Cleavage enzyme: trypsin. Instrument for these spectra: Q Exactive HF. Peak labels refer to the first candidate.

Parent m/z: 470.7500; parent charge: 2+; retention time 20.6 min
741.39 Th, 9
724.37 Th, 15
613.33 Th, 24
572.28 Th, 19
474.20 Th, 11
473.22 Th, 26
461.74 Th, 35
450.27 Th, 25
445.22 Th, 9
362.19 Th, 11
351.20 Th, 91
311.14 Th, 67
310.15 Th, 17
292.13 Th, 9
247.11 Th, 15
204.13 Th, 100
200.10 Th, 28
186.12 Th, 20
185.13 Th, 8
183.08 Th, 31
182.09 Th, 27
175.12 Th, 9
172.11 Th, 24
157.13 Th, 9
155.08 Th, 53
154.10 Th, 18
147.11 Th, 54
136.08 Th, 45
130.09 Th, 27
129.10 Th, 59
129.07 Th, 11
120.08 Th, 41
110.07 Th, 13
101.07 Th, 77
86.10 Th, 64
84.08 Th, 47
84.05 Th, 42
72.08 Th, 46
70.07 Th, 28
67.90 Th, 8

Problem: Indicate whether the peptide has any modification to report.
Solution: No, there is none to report.

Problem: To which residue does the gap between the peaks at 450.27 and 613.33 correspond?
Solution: The residue matching the gap of 163.06 is tyrosine (Y), residue mass 163.06.

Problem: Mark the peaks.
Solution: y1 (147.11), y2 (204.13), y3 (351.20), y4 (450.27), y5 (613.33), y6 (741.39), b2 (200.10), y1-H2O (129.10), y1-NH3 (130.09), y2-H2O (186.12), y6-NH3 (724.37), b2-H2O (182.09), b2-NH3 (183.08), b3-H2O (310.15), b3-NH3 (311.14), b4-H2O (473.22), b4-NH3 (474.20), b5-H2O (572.28), a1 (101.07), a2 (172.11), parent-H2O++ (461.74), QY internal (292.13), Imm-V (72.08), Imm-Q-NH3 (84.05), Imm-K-NH3 (84.08), Imm-F (120.08), Imm-Y (136.08)

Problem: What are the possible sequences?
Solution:
#1 QAQYVFGK: very strong, 99%

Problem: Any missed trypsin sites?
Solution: None.

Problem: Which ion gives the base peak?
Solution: m/z 204.13, ion y2, the last 2 residues (GK), charge 1+.